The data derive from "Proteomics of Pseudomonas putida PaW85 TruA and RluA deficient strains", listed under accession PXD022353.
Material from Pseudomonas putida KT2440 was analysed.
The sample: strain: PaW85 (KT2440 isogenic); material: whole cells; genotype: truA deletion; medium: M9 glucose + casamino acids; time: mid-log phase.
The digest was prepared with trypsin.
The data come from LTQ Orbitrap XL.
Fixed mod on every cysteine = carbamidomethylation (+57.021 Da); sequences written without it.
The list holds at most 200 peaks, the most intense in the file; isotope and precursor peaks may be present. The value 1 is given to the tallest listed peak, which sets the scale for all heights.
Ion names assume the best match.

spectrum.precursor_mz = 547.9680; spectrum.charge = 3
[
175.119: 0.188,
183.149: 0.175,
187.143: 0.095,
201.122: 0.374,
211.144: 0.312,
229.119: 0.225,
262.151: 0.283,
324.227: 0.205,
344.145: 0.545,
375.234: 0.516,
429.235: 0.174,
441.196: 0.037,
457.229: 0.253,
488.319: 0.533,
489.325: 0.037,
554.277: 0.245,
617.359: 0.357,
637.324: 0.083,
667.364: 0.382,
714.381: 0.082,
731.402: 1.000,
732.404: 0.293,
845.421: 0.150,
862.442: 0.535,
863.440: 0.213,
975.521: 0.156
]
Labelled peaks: 175.12 -> y1+ +R | 262.15 -> y2+ +S | 375.23 -> y3+ +I | 488.32 -> y4+ +L | 617.36 -> y5+ +E | 731.40 -> y6+ +N | 862.44 -> y7+ +M | 975.52 -> y8+ +L | 229.12 -> b2+ +VE | 344.15 -> b3+ +D | 457.23 -> b4+ +I | 554.28 -> b5+ +P | 667.36 -> b6+ +L | 714.38 -> y6-NH3+ | 845.42 -> y7-NH3+ | 201.12 -> a2+ | 429.24 -> a4+ | 183.15 -> internal IP-CO | 211.14 -> internal IP | 324.23 -> internal IPL | 489.33 -> y4+ M+1 | 732.40 -> y6+ M+1 | 863.44 -> y7+ M+1
Shortlist:
  VEDIPLLMNELISR, 99%
Theoretical neutral mass: 1640.8807 Da; Precursor mass error: +0.9 ppm; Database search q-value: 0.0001; Organism: Pseudomonas putida; Measured neutral mass: 1640.882 Da; Order not shown by the fragments: V1-E2